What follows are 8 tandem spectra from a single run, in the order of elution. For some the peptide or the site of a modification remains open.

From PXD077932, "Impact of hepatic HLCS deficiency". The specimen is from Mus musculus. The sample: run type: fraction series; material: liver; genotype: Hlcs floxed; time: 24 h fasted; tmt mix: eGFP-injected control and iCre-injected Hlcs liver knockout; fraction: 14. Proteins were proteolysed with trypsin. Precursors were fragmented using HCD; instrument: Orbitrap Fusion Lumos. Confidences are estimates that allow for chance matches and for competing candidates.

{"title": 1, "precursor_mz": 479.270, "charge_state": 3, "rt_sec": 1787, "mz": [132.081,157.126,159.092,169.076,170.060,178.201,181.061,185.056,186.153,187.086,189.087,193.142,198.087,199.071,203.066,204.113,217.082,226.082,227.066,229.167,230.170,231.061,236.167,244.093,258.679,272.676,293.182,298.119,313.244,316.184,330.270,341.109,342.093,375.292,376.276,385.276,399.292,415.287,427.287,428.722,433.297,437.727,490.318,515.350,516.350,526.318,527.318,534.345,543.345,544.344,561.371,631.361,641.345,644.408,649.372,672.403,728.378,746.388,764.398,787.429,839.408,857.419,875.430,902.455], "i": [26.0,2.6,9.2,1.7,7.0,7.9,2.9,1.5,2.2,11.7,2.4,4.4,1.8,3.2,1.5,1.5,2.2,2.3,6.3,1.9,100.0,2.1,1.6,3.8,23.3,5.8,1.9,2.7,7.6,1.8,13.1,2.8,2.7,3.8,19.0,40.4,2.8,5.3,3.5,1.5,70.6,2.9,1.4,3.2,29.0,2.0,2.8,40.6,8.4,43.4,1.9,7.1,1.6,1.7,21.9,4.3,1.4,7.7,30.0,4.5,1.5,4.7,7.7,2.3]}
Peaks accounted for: 159.092 -> imm(W), 189.087 -> DT-CO internal, 199.071 -> DT-H2O internal, 203.066 -> DD-CO internal, 217.082 -> DT internal, 230.170 -> tag ion, 231.061 -> DD internal, 244.093 -> QD internal, 272.676 -> b(2)++, 316.184 -> y(4)-H2O++, 330.270 -> a(1)+, 376.276 -> y(1)+, 415.287 -> y(2)-H2O+, 433.297 -> y(2)+, 437.727 -> y(6)-H2O++, 516.350 -> a(2)+, 527.318 -> b(2)-NH3+, 534.345 -> y(3)+, 544.344 -> b(2)+, 631.361 -> y(4)-H2O+, 644.408 -> a(3)+, 649.372 -> y(4)+, 672.403 -> b(3)+, 746.388 -> y(5)-H2O+, 764.398 -> y(5)+, 787.429 -> b(4)+, 875.430 -> y(6)-NH3+, 902.455 -> b(5)+
Proposed peptides:
#1 K[TMT6plex]WQDDTGK[TMT6plex], 90%
#2 [TMT6plex]-KWQDDTGK[TMT6plex], 5%
The site of the modification is ambiguous.
Backbone bonds with an ion: 6 of 7
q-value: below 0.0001
Protein: Large ribosomal subunit protein uL3 (Rpl3, P27659)
Residues the ladder does not order: K1-W2

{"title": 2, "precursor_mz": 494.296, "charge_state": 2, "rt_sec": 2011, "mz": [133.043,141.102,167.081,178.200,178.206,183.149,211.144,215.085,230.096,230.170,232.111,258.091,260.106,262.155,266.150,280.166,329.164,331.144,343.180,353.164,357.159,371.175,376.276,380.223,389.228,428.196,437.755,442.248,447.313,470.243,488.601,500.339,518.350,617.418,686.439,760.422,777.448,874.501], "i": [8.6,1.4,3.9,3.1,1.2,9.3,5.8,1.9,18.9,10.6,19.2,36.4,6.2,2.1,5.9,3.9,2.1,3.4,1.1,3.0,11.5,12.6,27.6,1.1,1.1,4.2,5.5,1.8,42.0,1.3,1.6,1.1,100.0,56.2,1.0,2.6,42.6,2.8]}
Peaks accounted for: 133.043 -> imm(C(cam)), 183.149 -> a(2)+, 211.144 -> b(2)+, 230.096 -> PC[Carbamidomethyl]-CO internal, 230.170 -> tag ion, 232.111 -> C[Carbamidomethyl]V-CO internal, 258.091 -> PC[Carbamidomethyl] internal, 260.106 -> C[Carbamidomethyl]V internal, 331.144 -> C[Carbamidomethyl]VA internal, 343.180 -> a(3)+, 353.164 -> b(3)-H2O+, 357.159 -> PC[Carbamidomethyl]V internal, 371.175 -> b(3)+, 376.276 -> y(1)+, 389.228 -> y(5)++, 428.196 -> PC[Carbamidomethyl]VA internal, 437.755 -> y(6)++, 442.248 -> a(4)+, 447.313 -> y(2)+, 470.243 -> b(4)+, 500.339 -> y(3)-H2O+, 518.350 -> y(3)+, 617.418 -> y(4)+, 760.422 -> y(5)-NH3+, 777.448 -> y(5)+, 874.501 -> y(6)+
Proposed peptides:
#1 LPC[Carbamidomethyl]VAAK[TMT6plex], 99%
Backbone bonds with an ion: 6 of 6
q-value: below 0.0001
Residues the ladder does not order: none

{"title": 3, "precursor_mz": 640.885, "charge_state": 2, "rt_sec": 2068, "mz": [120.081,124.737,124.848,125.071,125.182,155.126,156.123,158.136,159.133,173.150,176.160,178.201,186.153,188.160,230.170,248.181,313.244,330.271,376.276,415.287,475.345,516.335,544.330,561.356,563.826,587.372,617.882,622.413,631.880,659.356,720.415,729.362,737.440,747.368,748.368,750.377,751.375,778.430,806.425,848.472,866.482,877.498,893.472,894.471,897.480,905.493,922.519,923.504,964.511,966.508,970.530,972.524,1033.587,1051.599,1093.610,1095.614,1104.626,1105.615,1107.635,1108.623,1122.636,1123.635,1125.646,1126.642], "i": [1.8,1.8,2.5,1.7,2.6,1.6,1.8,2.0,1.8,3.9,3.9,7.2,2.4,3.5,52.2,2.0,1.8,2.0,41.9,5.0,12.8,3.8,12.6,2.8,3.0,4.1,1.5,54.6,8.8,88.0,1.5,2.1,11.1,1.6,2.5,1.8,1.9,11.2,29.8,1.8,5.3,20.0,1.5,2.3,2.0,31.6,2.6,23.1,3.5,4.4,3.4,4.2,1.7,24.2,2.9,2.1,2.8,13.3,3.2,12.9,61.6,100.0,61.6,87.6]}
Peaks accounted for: 120.081 -> imm(F), 230.170 -> tag ion, 330.271 -> a(1)+, 376.276 -> y(1)+, 415.287 -> b(2)+, 475.345 -> y(2)+, 516.335 -> a(3)+, 544.330 -> b(3)+, 622.413 -> y(3)+, 631.880 -> parent-H2O++, 659.356 -> b(4)+, 720.415 -> y(4)-NH3+, 737.440 -> y(4)+, 778.430 -> a(5)+, 806.425 -> b(5)+, 848.472 -> y(5)-H2O+, 866.482 -> y(5)+, 877.498 -> a(6)+, 905.493 -> b(6)+, 923.504 -> y(6)+
Proposed peptides:
#1 K[TMT6plex]GEDFVK[TMT6plex], 65%
#2 [TMT6plex]-KGEDFVK[TMT6plex], 25%
The site of the modification is ambiguous.
Protein: Malate dehydrogenase, mitochondrial (Mdh2, P08249)

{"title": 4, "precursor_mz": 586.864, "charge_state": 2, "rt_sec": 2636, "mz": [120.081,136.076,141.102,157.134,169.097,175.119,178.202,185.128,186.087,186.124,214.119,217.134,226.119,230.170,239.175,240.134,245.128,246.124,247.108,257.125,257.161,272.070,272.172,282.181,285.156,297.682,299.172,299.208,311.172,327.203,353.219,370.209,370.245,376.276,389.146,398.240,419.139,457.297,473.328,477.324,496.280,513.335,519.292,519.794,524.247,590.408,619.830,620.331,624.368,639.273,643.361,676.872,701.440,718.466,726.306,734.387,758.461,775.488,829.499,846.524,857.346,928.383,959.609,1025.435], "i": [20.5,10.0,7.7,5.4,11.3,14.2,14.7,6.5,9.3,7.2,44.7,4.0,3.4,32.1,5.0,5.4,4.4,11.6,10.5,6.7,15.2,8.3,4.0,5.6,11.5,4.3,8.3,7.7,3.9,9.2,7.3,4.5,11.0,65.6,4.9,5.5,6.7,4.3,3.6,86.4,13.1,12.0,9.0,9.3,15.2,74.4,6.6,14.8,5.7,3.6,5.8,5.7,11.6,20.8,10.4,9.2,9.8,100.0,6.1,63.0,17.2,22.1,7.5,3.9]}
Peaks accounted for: 157.134 -> LA-CO internal, 185.128 -> LA internal, 186.087 -> GQ internal, 186.124 -> a(3)+, 214.119 -> b(3)+, 230.170 -> tag ion, 257.125 -> AGQ internal, 299.172 -> GQL internal, 299.208 -> a(4)+, 327.203 -> b(4)+, 370.209 -> LAGQ internal, 370.245 -> a(5)+, 376.276 -> y(1)+, 398.240 -> b(5)+, 477.324 -> y(2)+, 590.408 -> y(3)+, 701.440 -> y(4)-NH3+, 718.466 -> y(4)+, 758.461 -> y(5)-NH3+, 775.488 -> y(5)+, 829.499 -> y(6)-NH3+, 846.524 -> y(6)+, 959.609 -> y(7)+
Proposed peptides:
#1 GGVLAGQLTK[TMT6plex], 99%
Backbone bonds with an ion: 7 of 9
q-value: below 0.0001
Protein: Lysophosphatidic acid phosphatase type 6 (Acp6, Q8BP40)
Residues the ladder does not order: G1-V3

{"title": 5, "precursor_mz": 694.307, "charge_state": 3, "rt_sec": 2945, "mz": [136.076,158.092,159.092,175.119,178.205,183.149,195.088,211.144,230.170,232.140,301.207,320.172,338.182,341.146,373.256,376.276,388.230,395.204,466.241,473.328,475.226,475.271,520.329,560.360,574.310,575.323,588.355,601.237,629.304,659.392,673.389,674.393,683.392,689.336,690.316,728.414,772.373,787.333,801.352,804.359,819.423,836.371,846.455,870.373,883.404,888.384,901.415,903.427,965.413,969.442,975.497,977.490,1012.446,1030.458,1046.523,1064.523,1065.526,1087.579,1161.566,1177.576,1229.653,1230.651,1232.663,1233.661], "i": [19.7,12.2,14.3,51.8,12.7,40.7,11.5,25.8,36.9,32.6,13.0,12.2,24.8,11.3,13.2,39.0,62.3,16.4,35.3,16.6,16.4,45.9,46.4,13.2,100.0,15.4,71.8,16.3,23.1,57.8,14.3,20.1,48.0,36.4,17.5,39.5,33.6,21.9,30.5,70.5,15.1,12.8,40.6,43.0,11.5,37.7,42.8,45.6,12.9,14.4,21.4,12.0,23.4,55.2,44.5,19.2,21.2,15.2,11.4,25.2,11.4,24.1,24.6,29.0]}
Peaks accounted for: 136.076 -> imm(Y), 158.092 -> y(1)-NH3+, 159.092 -> imm(W), 175.119 -> y(1)+, 232.140 -> y(2)+, 320.172 -> b(3)-H2O+, 338.182 -> b(3)+, 388.230 -> y(4)+, 395.204 -> b(4)+, 466.241 -> b(5)+, 574.310 -> y(5)+, 629.304 -> b(6)+, 689.336 -> y(6)+, 772.373 -> y(7)-CH4SO+, 801.352 -> b(8)+, 836.371 -> y(7)+, 870.373 -> b(9)-H2O+, 888.384 -> b(9)+, 901.415 -> y(8)-CH4SO+, 965.413 -> y(8)+, 969.442 -> b(10)-H2O+, 1030.458 -> y(9)-CH4SO+
Proposed peptides:
#1 SLHGAYGDSVEEM[Oxidation]DWGVGR, 99%
Backbone bonds with an ion: 13 of 18
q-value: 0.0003
Protein: Steryl-sulfatase (Sts, P50427)
Residues the ladder does not order: S1-H3, G7-D8, V10-E11, G16-V17

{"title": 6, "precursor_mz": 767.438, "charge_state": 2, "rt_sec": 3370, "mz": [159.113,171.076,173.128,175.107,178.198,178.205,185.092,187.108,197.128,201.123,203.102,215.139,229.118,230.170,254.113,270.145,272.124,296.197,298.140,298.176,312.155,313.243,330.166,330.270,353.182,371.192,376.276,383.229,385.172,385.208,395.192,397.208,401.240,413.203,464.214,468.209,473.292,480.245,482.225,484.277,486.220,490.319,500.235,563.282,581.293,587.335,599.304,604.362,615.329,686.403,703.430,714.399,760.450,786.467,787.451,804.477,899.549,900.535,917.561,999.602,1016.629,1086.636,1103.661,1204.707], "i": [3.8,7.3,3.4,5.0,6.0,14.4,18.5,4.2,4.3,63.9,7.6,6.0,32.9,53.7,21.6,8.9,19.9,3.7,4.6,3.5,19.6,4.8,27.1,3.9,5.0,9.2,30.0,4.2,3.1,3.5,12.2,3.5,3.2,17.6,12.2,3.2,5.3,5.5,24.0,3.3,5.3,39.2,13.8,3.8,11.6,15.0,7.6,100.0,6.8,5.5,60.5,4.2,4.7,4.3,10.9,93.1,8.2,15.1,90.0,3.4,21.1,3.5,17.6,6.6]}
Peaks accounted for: 159.113 -> SV-CO internal, 175.107 -> TT-CO internal, 185.092 -> TT-H2O internal, 187.108 -> SV internal, 197.128 -> IT-H2O internal, 201.123 -> a(2)+, 203.102 -> TT internal, 215.139 -> IT internal, 229.118 -> b(2)+, 230.170 -> tag ion, 312.155 -> b(3)-H2O+, 330.166 -> b(3)+, 376.276 -> y(1)+, 401.240 -> TSVL internal, 413.203 -> b(4)-H2O+, 473.292 -> y(2)-NH3+, 490.319 -> y(2)+, 500.235 -> b(5)-H2O+, 587.335 -> y(3)-NH3+, 599.304 -> b(6)-H2O+, 604.362 -> y(3)+, 686.403 -> y(4)-NH3+, 703.430 -> y(4)+, 786.467 -> y(5)-H2O+, 787.451 -> y(5)-NH3+, 804.477 -> y(5)+, 899.549 -> y(6)-H2O+, 900.535 -> y(6)-NH3+, 917.561 -> y(6)+, 999.602 -> y(7)-NH3+, 1016.629 -> y(7)+, 1086.636 -> y(8)-NH3+, 1103.661 -> y(8)+, 1204.707 -> y(9)+
Proposed peptides:
#1 DITTSVLTVNNK[TMT6plex], 99%
Backbone bonds with an ion: 10 of 11
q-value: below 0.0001
Protein: Glycine N-methyltransferase (Gnmt, Q9QXF8)
Residues the ladder does not order: D1-I2

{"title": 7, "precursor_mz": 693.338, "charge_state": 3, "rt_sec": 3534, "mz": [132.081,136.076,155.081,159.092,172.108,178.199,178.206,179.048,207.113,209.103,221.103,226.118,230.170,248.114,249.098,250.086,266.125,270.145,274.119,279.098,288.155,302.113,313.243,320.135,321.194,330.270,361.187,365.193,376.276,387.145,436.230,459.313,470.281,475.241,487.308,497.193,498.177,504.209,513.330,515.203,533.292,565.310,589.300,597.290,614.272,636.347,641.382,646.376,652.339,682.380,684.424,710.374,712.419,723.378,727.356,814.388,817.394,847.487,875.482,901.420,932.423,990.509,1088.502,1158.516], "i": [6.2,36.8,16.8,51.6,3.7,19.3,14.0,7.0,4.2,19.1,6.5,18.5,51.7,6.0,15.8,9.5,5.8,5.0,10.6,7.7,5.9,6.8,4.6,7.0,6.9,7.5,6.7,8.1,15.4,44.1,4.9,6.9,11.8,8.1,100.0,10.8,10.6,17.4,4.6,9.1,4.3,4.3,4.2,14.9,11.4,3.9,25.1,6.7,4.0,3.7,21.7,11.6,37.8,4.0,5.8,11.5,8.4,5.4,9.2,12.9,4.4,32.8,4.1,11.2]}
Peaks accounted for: 136.076 -> imm(Y), 230.170 -> tag ion, 475.241 -> y(3)+, 533.292 -> b(3)-CH4SO+, 597.290 -> b(3)+, 646.376 -> b(4)-CH4SO+, 682.380 -> a(4)+, 710.374 -> b(4)+, 817.394 -> y(6)+, 932.423 -> y(7)+, 1158.516 -> y(9)+
Proposed peptides:
#1 [TMT6plex]-YM[Oxidation]GLPIPEDNLDHYR, 35%
#2 something unlisted, 65%

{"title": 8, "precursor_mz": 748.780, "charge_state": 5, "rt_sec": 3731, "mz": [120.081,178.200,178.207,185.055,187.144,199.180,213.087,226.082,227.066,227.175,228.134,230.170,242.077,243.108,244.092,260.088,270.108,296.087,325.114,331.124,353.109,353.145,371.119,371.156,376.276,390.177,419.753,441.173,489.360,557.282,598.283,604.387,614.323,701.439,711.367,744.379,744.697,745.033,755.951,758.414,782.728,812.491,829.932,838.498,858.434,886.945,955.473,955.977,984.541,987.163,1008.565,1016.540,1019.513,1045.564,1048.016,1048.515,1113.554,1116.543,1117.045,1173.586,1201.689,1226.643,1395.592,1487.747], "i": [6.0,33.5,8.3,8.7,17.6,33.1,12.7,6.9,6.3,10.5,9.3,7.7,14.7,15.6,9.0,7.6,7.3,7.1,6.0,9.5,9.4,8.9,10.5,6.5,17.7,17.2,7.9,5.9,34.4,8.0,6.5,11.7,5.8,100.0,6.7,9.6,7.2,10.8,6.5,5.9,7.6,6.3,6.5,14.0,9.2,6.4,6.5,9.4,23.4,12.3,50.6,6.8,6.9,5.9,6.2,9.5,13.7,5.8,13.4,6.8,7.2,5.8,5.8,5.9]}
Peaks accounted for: 120.081 -> imm(F), 199.180 -> a(2)+, 213.087 -> PD internal, 227.175 -> b(2)+, 228.134 -> LN internal, 230.170 -> tag ion, 242.077 -> DSG-H2O internal, 244.092 -> QD internal, 260.088 -> DSG internal, 270.108 -> PDG internal, 331.124 -> QDS internal, 371.156 -> PDGT internal, 376.276 -> y(1)+, 419.753 -> y(5)++, 489.360 -> y(2)+, 598.283 -> PDGTLN internal, 604.387 -> y(3)+, 701.439 -> y(4)+, 744.379 -> y(10)++, 744.697 -> y(17)+++, 745.033 -> y(17)+++ M+1, 838.498 -> y(5)+, 886.945 -> y(13)++, 955.473 -> y(14)++, 955.977 -> y(14)++ M+1, 1019.513 -> y(15)++, 1048.016 -> y(16)++, 1048.515 -> y(16)++ M+1, 1113.554 -> y(7)+, 1116.543 -> y(17)++, 1117.045 -> y(17)++ M+1, 1226.643 -> y(8)+, 1487.747 -> y(10)+
Proposed peptides:
#1 LLQDSGAPDGTLNIIHGQHDAVNFIC[Carbamidomethyl]DHPDIK[TMT6plex], 99%
Backbone bonds with an ion: 14 of 31
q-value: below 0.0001
Protein: Methylmalonate-semialdehyde/malonate-semialdehyde dehydrogenase [acylating], mitochondrial (Aldh6a1, Q9EQ20)
Residues the ladder does not order: Q3-I15, D20-V22, N23-F24, C26-D27